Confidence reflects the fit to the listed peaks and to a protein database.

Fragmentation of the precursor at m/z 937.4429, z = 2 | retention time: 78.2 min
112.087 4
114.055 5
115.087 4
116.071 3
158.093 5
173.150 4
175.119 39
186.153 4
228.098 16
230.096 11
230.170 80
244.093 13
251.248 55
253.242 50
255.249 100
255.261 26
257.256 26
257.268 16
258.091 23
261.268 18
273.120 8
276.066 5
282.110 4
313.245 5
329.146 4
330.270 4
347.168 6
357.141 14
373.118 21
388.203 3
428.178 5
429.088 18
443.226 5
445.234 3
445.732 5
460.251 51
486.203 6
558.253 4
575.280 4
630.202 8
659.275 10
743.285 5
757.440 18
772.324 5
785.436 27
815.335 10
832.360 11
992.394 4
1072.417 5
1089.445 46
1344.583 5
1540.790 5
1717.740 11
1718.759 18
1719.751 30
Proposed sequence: (+42.01)-ANEAK(+229.16)PC(+57.02)PC(+57.02)DIGDR
Probability: 99%
Lower-ranked matches: none in contention
Elemental formula: C73[13C]4H125N22[15N]O27S2; Precursor error: +2.7 ppm; Intensity explained: 46%; Backbone bonds with an ion: 11 of 13; Protein's organism: Cyprinodon variegatus; Order taken from the database: P8-C9, G12-D13
Fragment matches:
112.087 imm. R-NH3
114.055 b(1)
158.093 y(1)-NH3
175.119 y(1)
228.098 b(2)
230.170 tag ion
273.120 y(2)-NH3
329.146 a(3)
347.168 y(3)
357.141 b(3)
373.118 PC(+57.02)D internal
428.178 b(4)
443.226 y(4)-NH3
460.251 y(4)
486.203 PC(+57.02)DI internal
558.253 y(5)-NH3
575.280 y(5)
630.202 PC(+57.02)PC(+57.02)D internal
743.285 PC(+57.02)PC(+57.02)DI internal
757.440 a(5)
785.436 b(5)
815.335 y(7)-NH3
832.360 y(7)
992.394 y(8)
1072.417 y(9)-NH3
1089.445 y(9)

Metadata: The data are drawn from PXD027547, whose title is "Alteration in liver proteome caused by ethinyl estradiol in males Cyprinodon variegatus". organism=Cyprinodon variegatus. Conditions of this sample: run type: fraction series; material: liver; sex: male; TMT mix: 5 ethinyl estradiol 100 ng/L pools and 5 solvent control (DMSO) pools; time: 7 days exposure. For digestion, trypsin was used. MS/MS acquired on LTQ Orbitrap Elite.